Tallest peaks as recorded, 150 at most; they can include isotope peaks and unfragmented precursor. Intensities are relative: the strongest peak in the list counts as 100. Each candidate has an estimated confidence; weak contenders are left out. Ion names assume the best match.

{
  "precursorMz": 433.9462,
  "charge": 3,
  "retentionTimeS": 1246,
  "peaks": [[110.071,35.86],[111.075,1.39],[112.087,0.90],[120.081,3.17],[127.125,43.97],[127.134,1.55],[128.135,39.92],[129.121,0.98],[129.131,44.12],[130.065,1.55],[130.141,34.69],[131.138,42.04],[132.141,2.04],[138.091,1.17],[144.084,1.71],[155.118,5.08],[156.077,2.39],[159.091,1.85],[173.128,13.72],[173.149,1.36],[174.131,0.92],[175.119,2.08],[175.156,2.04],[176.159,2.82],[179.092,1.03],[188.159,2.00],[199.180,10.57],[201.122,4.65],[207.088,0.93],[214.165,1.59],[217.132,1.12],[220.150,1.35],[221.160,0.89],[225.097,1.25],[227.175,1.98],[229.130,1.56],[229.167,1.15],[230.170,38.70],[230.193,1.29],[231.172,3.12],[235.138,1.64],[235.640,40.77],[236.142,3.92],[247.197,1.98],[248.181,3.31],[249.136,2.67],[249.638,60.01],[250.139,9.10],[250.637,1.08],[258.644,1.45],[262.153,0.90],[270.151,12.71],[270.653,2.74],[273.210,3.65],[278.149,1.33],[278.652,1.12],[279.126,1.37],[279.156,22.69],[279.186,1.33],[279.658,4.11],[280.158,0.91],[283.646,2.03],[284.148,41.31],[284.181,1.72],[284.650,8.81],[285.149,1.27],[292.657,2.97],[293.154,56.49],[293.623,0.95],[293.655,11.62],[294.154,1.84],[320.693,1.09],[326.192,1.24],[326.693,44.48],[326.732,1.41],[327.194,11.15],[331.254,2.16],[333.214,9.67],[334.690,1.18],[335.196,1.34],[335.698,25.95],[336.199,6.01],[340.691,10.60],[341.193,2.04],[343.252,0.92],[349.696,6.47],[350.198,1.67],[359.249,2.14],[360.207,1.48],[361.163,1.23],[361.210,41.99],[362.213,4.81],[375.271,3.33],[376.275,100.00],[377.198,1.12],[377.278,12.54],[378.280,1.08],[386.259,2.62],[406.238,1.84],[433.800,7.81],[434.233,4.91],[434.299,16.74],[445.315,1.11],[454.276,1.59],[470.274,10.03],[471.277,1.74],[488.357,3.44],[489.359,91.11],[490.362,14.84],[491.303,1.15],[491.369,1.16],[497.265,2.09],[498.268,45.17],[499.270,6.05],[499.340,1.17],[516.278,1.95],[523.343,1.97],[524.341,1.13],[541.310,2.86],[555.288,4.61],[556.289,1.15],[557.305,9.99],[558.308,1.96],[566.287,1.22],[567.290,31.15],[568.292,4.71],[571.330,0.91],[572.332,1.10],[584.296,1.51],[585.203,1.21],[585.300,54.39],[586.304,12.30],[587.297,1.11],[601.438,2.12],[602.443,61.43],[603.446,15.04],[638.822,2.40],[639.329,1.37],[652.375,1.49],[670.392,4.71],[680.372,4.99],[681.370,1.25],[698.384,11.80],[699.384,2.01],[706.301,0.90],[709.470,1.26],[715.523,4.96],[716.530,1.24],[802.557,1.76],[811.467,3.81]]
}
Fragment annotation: y_1 376.275; y_2 489.359; y_3 602.443; y_4 715.523; y_5 802.557; b_1 361.210; b_2 498.268; b_2²⁺ 249.638; b_3 585.300; b_3²⁺ 293.154; b_4 698.384; b_4²⁺ 349.696; b_5 811.467; b_5²⁺ 406.238; y_1-NH3 359.249; b_3-H2O 567.290; b_3-H2O²⁺ 284.148; b_4-H2O 680.372; b_4-H2O²⁺ 340.691; a_1 333.214; a_2 470.274; a_3 557.305; a_4 670.392; internal SI-CO 173.128; internal IL-CO 199.180; internal SI 201.122; internal HS-H2O 207.088; internal HS 225.097; internal IL 227.175; imm(H) 110.071; intact tag 230.170; tag reporter 127.125; tag reporter 127.134; tag reporter 128.135; tag reporter 129.131; tag reporter 130.141; tag reporter 131.138; imm(H) iso1 111.075; tag reporter iso1 132.141; internal SI-CO iso1 174.131; intact tag iso1 231.172; b_2²⁺ iso1 250.139; b_3-H2O²⁺ iso1 284.650; b_3-H2O²⁺ iso2 285.149; b_3²⁺ iso1 293.655; b_4-H2O²⁺ iso1 341.193; b_4²⁺ iso1 350.198; b_1 iso1 362.213; y_1 iso1 377.278; y_1 iso2 378.280; a_2 iso1 471.277; y_2 iso1 490.362; y_2 iso2 491.369; b_2 iso1 499.270; a_3 iso1 558.308; b_3-H2O iso1 568.292; b_3 iso1 586.304; y_3 iso1 603.446; b_4-H2O iso1 681.370; b_4 iso1 699.384; y_4 iso1 716.530
ID: [+229.1629]-MHSILIK[+229.1629] [99%]
Theoretical neutral mass: 1298.8150 Da; Precursor error: +1.4 ppm; Cleavages seen: 6 of 6; Measured neutral mass: 1298.817 Da

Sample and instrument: Sample: Gallus gallus. Experimental condition: strain: specific-pathogen-free chicken; material: bursa of Fabricius; fraction: 8. The digest was prepared with trypsin. Which instrument and fragmentation? Q Exactive Plus and HCD.